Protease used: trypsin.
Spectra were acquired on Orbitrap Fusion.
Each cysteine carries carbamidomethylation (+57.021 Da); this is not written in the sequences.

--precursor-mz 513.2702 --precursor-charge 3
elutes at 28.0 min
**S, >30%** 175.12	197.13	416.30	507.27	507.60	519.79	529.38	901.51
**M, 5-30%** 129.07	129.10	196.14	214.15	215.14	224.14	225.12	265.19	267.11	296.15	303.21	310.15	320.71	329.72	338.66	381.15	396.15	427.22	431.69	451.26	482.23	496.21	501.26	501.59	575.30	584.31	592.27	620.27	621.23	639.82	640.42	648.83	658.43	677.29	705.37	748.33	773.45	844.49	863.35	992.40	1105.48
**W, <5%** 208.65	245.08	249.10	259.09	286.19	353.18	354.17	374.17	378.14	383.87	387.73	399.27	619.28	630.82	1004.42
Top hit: QLEEHGADELLKR
Posterior probability: 99%
Modifications: none | Calculated mass: 1536.7896 Da | Matched intensity: 86% | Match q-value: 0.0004 | Residues whose order the peaks leave open: none
Assigned peaks: 129.07 = int. GA | 175.12 = y1 | 208.65 = y3 2+ | 214.15 = a2 | 224.14 = b2-H2O | 225.12 = b2-NH3 | 245.08 = int. DE | 249.10 = int. EH-H2O | 259.09 = int. EE | 265.19 = y4 2+ | 267.11 = int. EH | 286.19 = y2-NH3 | 303.21 = y2 | 310.15 = b5-H2O 2+ | 320.71 = y5-H2O 2+ | 329.72 = y5 2+ | 338.66 = b6-H2O 2+ | 353.18 = b3-H2O | 354.17 = b3-NH3 | 374.17 = b7-H2O 2+ | 378.14 = int. EEH-H2O | 381.15 = int. HGAD | 396.15 = int. EEH | 399.27 = y3-NH3 | 416.30 = y3 | 431.69 = b8-H2O 2+ | 451.26 = y8 2+ | 482.23 = b4-H2O | 496.21 = b9-H2O 2+ | 507.27 = precursor-H2O 3+ | 507.60 = precursor-NH3 3+ | 519.79 = y9 2+ | 529.38 = y4 | 575.30 = y10-H2O 2+ | 584.31 = y10 2+ | 619.28 = b5-H2O | 620.27 = b5-NH3 | 639.82 = y11-H2O 2+ | 640.42 = y5-H2O | 648.83 = y11 2+ | 658.43 = y5 | 677.29 = b6-NH3 | 705.37 = y12 2+ | 748.33 = b7-NH3 | 773.45 = y6 | 844.49 = y7 | 863.35 = b8-NH3 | 901.51 = y8 | 992.40 = b9-NH3 | 1105.48 = b10-NH3